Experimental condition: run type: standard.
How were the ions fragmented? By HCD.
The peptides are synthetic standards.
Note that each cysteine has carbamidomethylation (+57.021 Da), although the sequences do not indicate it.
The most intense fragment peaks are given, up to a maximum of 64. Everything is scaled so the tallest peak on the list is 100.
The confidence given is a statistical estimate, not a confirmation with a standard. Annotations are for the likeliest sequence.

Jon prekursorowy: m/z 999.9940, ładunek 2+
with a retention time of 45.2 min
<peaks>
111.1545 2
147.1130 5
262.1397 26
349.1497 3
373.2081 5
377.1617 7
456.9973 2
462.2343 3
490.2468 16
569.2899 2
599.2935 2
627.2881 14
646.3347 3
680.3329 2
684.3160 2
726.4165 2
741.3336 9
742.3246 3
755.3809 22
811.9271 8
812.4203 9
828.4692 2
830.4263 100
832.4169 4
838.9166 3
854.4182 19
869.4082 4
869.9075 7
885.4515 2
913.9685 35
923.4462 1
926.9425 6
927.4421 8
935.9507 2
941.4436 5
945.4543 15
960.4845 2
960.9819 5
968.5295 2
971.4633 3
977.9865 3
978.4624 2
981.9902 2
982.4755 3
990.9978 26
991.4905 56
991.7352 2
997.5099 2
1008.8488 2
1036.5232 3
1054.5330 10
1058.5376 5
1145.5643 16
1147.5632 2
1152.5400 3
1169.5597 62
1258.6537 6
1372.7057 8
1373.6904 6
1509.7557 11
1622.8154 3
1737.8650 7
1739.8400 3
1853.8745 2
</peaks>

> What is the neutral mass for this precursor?
Neutral mass = 2 × (m/z − 1.00728) = 1997.973 Da.

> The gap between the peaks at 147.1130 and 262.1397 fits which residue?
gap=115.0267; residue=aspartate (D); residue mass=115.0269

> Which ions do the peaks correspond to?
147.11 [y1 +K], 262.14 [y2 +D], 377.16 [y3 +D], 490.25 [y4 +L], 646.33 [y6 +GV], 830.43 [y8 +PS], 945.45 [y9 +D], 1058.54 [y10 +L], 1145.56 [y11 +S], 1258.65 [y12 +L], 1372.71 [y13 +N], 885.45 [y16++ +FIH], 913.97 [y17++ +G], 627.29 [b6], 741.33 [b7 +N], 854.42 [b8 +L], 941.44 [b9 +S], 1054.53 [b10 +L], 1169.56 [b11 +D], 1509.76 [b15], 755.38 [b15++], 1622.82 [b16 +L], 1737.87 [b17 +D], 926.94 [b18++ +D], 812.42 [y8-H2O], 927.44 [y9-H2O], 923.45 [b9-H2O], 1036.52 [b10-H2O], 1152.54 [b11-NH3], 599.29 [a6], 991.00 [precursor-H2O++], 991.49 [precursor-NH3++], 569.29 [PSGVLD internal]

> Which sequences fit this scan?
GDGFIHNLSLDPSGVLDDK (confidence 99%)